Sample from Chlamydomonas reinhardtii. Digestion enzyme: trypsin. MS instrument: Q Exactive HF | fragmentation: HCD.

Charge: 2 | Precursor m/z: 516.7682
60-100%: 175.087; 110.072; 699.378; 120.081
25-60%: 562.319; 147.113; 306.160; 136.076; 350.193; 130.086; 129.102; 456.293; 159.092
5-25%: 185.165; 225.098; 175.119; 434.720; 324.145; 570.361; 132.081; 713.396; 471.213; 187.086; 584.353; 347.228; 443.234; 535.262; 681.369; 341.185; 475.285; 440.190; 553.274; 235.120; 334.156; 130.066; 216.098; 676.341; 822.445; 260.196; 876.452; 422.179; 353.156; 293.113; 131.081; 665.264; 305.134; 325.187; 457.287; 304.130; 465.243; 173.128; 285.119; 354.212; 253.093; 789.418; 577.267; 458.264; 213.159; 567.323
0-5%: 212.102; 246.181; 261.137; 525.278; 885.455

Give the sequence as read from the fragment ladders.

The precursor m/z of 516.7682 at charge 2+ translates to a neutral mass of 1031.522 Da.

y ions in order from the C-terminus, measured from water plus a proton (19.018):
y1 147.113: +128.095 = K
y2 260.196: +113.083 = L/I
y3 347.228: +87.032 = S
y4 475.285: +128.057 = Q
y5 562.319: +87.034 = S
y6 699.378: +137.059 = H
y7 885.455: +186.077 = W
MH+ minus the last y ion: 147.07 = F

Series: b; read from: N-terminus; start: a proton (1.007):
b2 334.156: +333.149 = a gap, perhaps F + W
b3 471.213: +137.057 = H

Matched peptide: FWHSQSLK. Calculated mass: 1031.519 Da. Caveat: nothing in these steps tells L from I.

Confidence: 99%
Annotation: y1 147.113, y2 260.196, y3 347.228, y4 475.285, y5 562.319, y6 699.378, y6^2 350.193, y7 885.455, y7^2 443.234, b2 334.156, b3 471.213, y1-H2O 129.102, y1-NH3 130.086, y4-NH3 458.264, y6-H2O 681.369, y6-H2O^2 341.185, y7-NH3^2 434.720, a2 306.160, int. SQ 216.098, int. HS 225.098, int. WH 324.145, int. HSQ 353.156, int. HSQS 440.190, imm. H 110.072, imm. F 120.081, imm. W 159.092